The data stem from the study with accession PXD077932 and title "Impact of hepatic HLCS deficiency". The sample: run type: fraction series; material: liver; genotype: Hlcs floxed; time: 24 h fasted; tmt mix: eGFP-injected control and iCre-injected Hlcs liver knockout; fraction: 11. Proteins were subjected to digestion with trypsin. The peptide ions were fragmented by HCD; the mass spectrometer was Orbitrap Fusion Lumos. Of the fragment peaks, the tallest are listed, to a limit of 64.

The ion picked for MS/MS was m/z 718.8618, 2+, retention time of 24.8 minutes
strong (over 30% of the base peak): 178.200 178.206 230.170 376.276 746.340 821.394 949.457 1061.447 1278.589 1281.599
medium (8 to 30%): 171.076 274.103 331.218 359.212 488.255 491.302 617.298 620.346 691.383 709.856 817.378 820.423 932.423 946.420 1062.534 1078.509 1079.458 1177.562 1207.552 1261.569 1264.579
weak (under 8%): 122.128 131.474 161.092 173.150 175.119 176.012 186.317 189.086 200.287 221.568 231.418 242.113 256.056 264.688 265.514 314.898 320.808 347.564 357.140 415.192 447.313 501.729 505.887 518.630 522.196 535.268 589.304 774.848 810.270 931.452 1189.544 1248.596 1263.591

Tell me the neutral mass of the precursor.
1435.709 Da. Working: subtract the proton mass 1.00728 from the m/z, then multiply by 2.

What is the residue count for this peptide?
It contains 8 residues.

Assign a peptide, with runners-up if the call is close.
(tmt)-EEEEAEDK(tmt)
Estimated probability: 99%

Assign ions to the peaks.
376.276 (y1) | 491.302 (y2) | 620.346 (y3) | 691.383 (y4) | 820.423 (y5) | 1078.509 (y7) | 359.212 (b1) | 488.255 (b2) | 617.298 (b3) | 746.340 (b4) | 817.378 (b5) | 946.420 (b6) | 1061.447 (b7) | 931.452 (y6-H2O) | 331.218 (a1) | 589.304 (a3) | 709.856 (p-H2O²⁺) | 230.170 (tag ion)

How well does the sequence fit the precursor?
The calculated m/z comes out at 718.8615, for an error of +0.4 ppm.

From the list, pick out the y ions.
y1, y2, y3, y4, y5 and y7.